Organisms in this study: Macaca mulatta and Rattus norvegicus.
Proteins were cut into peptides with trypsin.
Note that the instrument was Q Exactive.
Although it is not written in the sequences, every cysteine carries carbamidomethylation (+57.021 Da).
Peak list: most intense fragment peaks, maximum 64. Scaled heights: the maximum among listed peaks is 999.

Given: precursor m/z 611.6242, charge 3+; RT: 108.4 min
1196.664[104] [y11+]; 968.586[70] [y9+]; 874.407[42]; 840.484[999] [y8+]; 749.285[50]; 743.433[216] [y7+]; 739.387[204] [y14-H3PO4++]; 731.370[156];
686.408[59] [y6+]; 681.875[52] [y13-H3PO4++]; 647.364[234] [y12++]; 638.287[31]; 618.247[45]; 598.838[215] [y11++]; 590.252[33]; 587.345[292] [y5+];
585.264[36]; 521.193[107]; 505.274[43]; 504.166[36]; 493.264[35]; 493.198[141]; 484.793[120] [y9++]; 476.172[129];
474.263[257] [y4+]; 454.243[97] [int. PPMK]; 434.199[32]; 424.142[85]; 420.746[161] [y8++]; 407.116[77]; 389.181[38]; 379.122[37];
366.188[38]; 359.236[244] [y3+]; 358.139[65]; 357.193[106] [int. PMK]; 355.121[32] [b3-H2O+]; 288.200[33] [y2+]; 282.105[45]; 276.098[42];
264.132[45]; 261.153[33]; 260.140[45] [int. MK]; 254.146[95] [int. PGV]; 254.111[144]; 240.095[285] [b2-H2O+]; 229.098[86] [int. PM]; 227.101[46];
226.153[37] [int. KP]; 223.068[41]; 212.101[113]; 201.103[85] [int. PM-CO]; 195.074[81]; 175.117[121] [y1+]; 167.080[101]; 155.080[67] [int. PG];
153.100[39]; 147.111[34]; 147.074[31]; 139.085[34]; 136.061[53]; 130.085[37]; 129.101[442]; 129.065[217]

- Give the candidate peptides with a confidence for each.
  EQDS[Phospho]PPMKPGVLDAIR [99%]
Probably co-isolated: M[Oxidation]QLKPMEINPEMLNK, 3+, precursor 611.31. Ions: y1+ = 147.111, y2+ = 261.153, b2+ = 276.098, b3+ = 389.181, y4+ = 505.274, y6+ = 731.370, b7+ = 874.407